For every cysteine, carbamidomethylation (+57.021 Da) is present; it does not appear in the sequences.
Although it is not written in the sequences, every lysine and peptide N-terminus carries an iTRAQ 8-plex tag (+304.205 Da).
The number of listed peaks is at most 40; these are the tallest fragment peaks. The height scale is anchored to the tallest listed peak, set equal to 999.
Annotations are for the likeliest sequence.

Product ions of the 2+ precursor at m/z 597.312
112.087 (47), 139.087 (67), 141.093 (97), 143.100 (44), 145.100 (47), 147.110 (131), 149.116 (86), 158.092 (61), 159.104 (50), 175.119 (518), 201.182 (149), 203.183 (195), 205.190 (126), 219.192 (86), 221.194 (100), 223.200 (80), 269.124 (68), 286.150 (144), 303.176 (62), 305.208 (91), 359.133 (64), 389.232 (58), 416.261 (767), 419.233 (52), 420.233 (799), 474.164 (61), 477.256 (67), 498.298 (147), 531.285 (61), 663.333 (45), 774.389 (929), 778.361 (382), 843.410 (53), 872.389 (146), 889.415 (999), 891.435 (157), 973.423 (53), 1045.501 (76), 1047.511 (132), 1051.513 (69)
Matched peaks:
| m/z | ion |
|---|---|
| 112.09 | R-NH3 immonium |
| 158.09 | y1-NH3+ |
| 175.12 | y1+ |
| 286.15 | y2-NH3+ |
| 303.18 | y2+ |
| 359.13 | int. GWD |
| 416.26 | y3+ |
| 420.23 | b1+ |
| 477.26 | b2+ |
| 531.29 | y4+ |
| 663.33 | b3+ |
| 774.39 | y6+ |
| 778.36 | b4+ |
| 891.44 | b5+ |
Top hit: N[+0.9840]GWDIQR (99%)
Monoisotopic mass: 1192.6143 Da
Bond coverage: 6 of 6
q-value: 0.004
Source protein: Angiotensin-converting enzyme (C7M84_002895, A0A3R7PPB7)
Organism: Penaeus vannamei
Neutral mass: 1192.609 Da
Order not shown by the fragments: none

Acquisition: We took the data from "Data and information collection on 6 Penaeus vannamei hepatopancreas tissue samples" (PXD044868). Sample from Penaeus vannamei. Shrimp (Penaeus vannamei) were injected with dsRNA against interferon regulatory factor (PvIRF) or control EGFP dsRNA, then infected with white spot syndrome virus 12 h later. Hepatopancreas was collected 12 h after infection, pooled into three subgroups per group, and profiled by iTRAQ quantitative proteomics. Hepatopancreas protein extraction, iTRAQ labelling of pooled subgroups (3 per group), LC-MS/MS on a Q Exactive HF. Conditions of this sample: material: hepatopancreas; treatment: white spot syndrome virus infection; time: 12 h post infection. The peptides result from digestion with trypsin. Mass spectrometer: Q Exactive HF.